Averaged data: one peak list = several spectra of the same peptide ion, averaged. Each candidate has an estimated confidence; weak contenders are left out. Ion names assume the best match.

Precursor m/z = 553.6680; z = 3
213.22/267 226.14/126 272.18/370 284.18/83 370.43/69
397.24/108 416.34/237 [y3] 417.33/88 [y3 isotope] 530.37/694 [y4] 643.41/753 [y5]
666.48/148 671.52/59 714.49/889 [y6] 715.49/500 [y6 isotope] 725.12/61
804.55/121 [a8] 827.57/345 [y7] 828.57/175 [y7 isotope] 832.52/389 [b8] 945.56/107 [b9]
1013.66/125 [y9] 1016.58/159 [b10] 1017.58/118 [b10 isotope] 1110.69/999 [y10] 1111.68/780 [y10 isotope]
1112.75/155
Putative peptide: VL[Label:13C(6)]DSKPSVLALNIQR
Certainty: 99%
Modifications: a heavy SILAC label on L2; Molecular formula: C67[13C]6H129N21O22; Intensity explained: 82%; Bonds covered: 7 of 14; From protein: Periplasmic serine endoprotease DegP (degP, P0C0V0); Position in protein: 450-464; Residues the ladder does not order: V1-K5, S7-V8, I13-R15

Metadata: The sample was prepared from Escherichia coli. The technique used to fragment the peptides was HCD. The fragment scans are low resolution (about ±0.5 m/z).